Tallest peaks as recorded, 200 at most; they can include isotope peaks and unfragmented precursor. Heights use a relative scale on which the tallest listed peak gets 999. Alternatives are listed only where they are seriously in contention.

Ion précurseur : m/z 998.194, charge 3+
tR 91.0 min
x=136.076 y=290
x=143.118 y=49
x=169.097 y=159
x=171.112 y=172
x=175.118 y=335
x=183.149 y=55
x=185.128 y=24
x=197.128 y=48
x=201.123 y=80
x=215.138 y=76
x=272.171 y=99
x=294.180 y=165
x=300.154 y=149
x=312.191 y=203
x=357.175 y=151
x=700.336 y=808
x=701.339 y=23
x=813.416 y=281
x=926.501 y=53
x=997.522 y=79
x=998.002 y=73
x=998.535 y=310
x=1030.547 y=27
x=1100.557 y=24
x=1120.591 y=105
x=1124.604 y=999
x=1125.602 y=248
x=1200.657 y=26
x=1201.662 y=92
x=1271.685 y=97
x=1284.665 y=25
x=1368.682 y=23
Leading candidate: AVGIDLGTTNSAIAVLEGGEPTIIPNAEGGR (probable)
Calculated monoisotopic mass: 2991.5513 Da | Share of listed intensity explained: 72% | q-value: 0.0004
Ion assignments:
1124.604	y11
700.336	y7
175.118	y1
813.416	y8
1125.602	y11 M+1
312.191	internal PTI
171.112	b2
294.180	internal PTI-H2O
357.175	internal LEGG
300.154	internal LEG
215.138	internal TI
926.501	y9
143.118	a2
197.128	internal TI-H2O
1284.665	b14
1100.557	b12
185.128	internal AI
701.339	y7 M+1

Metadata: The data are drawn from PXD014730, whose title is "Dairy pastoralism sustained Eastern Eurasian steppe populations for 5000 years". Recorded for this sample: organism: Homo sapiens (ancient); material: dental calculus; extract: demineralized, SP3 protein extraction. Protease used: trypsin. Instrument = Q Exactive.